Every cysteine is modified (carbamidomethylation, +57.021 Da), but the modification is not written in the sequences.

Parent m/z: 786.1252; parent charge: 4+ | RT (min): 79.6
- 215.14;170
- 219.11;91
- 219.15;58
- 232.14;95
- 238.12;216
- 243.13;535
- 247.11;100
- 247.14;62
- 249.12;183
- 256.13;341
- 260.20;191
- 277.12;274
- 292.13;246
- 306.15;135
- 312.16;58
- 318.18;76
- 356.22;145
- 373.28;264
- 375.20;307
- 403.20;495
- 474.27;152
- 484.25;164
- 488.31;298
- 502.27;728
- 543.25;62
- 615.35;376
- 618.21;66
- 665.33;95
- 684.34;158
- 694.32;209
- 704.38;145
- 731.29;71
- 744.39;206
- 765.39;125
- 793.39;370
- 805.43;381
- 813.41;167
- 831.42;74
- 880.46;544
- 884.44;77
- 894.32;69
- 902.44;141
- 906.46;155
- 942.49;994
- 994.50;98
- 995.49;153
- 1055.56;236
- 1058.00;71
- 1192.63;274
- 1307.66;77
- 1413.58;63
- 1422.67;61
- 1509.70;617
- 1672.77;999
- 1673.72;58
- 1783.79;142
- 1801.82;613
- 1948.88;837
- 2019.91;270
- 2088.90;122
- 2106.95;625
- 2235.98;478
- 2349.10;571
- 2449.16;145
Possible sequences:
1. AGYPSAFVIESAFEYSDN(+0.98)HIHTTDDLIK - 0.98
Share of listed intensity explained: 79% | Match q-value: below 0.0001 | Source protein: Peptide hydrolase (SMACR_01126, A0A8S8ZU21) | Residues: 339-366 | Organism: Sordaria macrospora | Residues whose order the peaks leave open: A1-Y3, P4-F7, T23-D24, I27-K28
Labelled peaks: {"260.20": "y2", "373.28": "y3", "488.31": "y4", "704.38": "y6", "805.43": "y7", "942.49": "y8", "1055.56": "y9", "1192.63": "y10", "1307.66": "y11", "1422.67": "y12", "1509.70": "y13", "1672.77": "y14", "1801.82": "y15", "1948.88": "y16", "2019.91": "y17", "2106.95": "y18", "2235.98": "y19", "2349.10": "y20", "292.13": "b3", "694.32": "b7", "793.39": "b8", "906.46": "b9", "1783.79": "y15-H2O", "765.39": "a8", "215.14": "internal IE-CO", "219.11": "internal AF", "219.15": "internal FV-CO", "238.12": "internal PSA-H2O", "243.13": "internal IE", "247.14": "internal FV", "249.12": "internal FE-CO", "256.13": "internal PSA", "277.12": "internal FE", "306.15": "internal SAF", "318.18": "internal AFV", "403.20": "internal PSAF", "502.27": "internal PSAFV", "615.35": "internal PSAFVI"}

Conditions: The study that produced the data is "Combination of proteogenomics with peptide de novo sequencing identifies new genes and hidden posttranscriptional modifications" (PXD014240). Organism of origin: Sordaria macrospora. Sample details: strain: R19027 (wild type); genotype: wild type; genome: PRJNA391581; material: mycelium; time: 7 days; medium: BMM liquid medium; method: trypsin digestion, pH 8. Protein digestion was performed with trypsin.